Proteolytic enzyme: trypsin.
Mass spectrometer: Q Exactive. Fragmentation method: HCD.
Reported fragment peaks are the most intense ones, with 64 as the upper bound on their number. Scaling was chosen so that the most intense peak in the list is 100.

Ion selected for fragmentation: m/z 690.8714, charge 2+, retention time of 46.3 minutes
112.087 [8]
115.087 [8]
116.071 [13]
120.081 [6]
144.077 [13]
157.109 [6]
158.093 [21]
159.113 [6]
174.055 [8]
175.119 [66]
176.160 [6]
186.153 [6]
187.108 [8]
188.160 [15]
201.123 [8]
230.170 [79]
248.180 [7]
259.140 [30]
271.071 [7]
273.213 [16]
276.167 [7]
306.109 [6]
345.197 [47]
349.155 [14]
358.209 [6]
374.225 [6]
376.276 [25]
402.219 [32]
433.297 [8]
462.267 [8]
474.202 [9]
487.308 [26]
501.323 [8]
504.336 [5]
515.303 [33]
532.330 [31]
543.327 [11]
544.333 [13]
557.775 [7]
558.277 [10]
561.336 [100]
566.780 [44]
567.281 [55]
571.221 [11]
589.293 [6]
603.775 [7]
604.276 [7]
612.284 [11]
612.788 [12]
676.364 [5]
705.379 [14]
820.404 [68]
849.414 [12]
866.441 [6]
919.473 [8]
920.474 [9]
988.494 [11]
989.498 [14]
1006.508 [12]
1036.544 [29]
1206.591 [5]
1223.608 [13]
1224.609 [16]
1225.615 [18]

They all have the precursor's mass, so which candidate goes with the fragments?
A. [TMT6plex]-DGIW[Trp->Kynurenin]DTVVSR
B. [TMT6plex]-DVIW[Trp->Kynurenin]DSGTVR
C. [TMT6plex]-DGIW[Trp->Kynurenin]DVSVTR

Best fit: C

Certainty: strong, 90%
Ions assigned:
112.087	imm(R-NH3)
157.109	y1-H2O+
158.093	y1-NH3+
159.113	VS-CO internal
175.119	y1+
187.108	VS internal
201.123	VT internal
230.170	intact tag
259.140	y2-NH3+
276.167	y2+
306.109	W[Trp->Kynurenin]D internal
345.197	b1+
358.209	y3-NH3+
374.225	a2+
402.219	b2+
462.267	y4+
487.308	a3+
515.303	b3+
543.327	y5-H2O+
561.336	y5+
676.364	y6+
705.379	b4+
820.404	b5+
849.414	y7-NH3+
866.441	y7+
919.473	b6+
920.474	b6+ isotope
988.494	b7-H2O+
1006.508	b7+
1036.544	y9+